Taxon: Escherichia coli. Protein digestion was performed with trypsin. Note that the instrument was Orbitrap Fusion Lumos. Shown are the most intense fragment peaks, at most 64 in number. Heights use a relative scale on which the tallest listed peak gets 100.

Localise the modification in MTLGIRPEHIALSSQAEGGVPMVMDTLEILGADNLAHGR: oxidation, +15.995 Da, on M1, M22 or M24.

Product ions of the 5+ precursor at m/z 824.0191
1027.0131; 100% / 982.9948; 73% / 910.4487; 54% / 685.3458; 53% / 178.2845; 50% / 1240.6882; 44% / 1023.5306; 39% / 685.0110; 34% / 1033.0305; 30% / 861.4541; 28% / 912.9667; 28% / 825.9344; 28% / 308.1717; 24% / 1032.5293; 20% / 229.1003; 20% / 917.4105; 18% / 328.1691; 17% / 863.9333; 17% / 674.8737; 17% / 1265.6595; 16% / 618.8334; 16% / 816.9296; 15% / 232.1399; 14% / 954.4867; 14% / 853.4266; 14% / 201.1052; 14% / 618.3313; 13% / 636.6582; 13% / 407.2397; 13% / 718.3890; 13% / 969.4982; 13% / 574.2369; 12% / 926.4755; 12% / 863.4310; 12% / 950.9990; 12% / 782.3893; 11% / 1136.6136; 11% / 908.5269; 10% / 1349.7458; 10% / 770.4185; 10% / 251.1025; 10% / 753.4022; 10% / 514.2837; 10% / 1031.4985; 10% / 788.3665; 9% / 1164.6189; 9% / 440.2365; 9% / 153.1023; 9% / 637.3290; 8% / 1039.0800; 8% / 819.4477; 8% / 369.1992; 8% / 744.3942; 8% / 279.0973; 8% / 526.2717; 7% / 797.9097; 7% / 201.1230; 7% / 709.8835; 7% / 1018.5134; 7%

The modified site is M1, giving M[Oxidation]TLGIRPEHIALSSQAEGGVPMVMDTLEILGADNLAHGR. ion(s): y19+++ at 685.0110, b19++ at 982.9948 and y19++ at 1027.0131 | fits: M1 | does not fit: M22. Ion(s) y19+++ at 685.0110, b19++ at 982.9948 and y19++ at 1027.0131: match for M1, no match for M24.

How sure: 0.95
Matched peaks: 201.1052 int PM-CO, 201.1230 int LS, 229.1003 int PM, 232.1399 y2+, 328.1691 int VPM, 369.1992 y3+, 440.2365 y4+, 526.2717 b9++, 574.2369 int PMVMD, 618.3313 b11++, 618.8334 b11++ isotope, 636.6582 b18+++, 674.8737 b12++, 685.0110 y19+++, 685.3458 y19+++ isotope, 718.3890 b13++, 782.3893 y7+, 797.9097 y15++, 816.9296 b15-H2O++, 825.9344 b15++, 853.4266 y8+, 861.4541 b16++, 863.4310 y16++, 863.9333 y16++ isotope, 910.4487 y9+, 912.9667 y17++, 954.4867 b18++, 982.9948 b19++, 1023.5306 y10+, 1027.0131 y19++, 1032.5293 b20++, 1033.0305 b20++ isotope, 1136.6136 y11+, 1164.6189 b10+, 1265.6595 y12+